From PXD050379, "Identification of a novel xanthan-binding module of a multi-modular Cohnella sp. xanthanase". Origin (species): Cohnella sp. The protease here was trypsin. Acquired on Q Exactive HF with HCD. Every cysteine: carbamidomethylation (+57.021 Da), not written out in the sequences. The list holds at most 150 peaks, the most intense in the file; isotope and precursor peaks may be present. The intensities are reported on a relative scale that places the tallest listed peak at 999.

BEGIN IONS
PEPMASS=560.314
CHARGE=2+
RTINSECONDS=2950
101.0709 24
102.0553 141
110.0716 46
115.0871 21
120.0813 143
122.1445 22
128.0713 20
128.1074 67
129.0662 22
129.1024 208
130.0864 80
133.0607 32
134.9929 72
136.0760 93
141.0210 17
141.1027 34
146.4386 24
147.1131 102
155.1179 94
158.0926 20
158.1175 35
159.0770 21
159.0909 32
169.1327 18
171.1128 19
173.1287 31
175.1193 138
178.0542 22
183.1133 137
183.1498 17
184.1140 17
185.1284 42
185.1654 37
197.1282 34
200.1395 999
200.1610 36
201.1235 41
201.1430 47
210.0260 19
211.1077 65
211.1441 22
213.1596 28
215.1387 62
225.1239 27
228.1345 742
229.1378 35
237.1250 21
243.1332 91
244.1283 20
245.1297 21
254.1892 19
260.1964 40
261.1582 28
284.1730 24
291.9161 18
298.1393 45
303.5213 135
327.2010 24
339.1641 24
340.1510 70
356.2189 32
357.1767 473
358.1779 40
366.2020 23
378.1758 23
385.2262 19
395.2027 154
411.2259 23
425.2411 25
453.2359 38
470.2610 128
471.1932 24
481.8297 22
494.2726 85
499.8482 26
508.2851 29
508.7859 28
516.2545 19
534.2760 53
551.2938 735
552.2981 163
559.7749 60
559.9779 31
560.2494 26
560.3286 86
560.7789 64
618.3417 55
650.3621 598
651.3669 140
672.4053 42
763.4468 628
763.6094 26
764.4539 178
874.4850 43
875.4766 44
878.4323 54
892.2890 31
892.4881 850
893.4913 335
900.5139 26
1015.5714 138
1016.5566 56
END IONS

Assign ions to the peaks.
200.1395 a2, 892.4881 y8, 228.1345 b2, 551.2938 y5, 763.4468 y7, 650.3621 y6, 357.1767 b3, 893.4913 y8 isotope, 764.4539 y7 isotope, 552.2981 y5 isotope, 395.2027 y3, 102.0553 immonium E, 651.3669 y6 isotope, 175.1193 y1, 470.2610 b4, 136.0760 immonium Y, 243.1332 int LE, 494.2726 y4, 340.1510 b3-NH3, 211.1077 b2-NH3, 215.1387 int LE-CO, 201.1430 a2 isotope, 874.4850 y8-H2O, 358.1779 b3 isotope, 453.2359 b4-NH3, 185.1654 int LV-CO, 229.1378 b2 isotope, 356.2189 int LEL, 213.1596 int LV, 225.1239 int LE-H2O, 339.1641 b3-H2O, 378.1758 y3-NH3, 158.0926 y1-NH3

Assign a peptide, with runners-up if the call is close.
NLELVGVGYR (high, 99%)

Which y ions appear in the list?
y1, y3, y4, y5, y6, y7 and y8.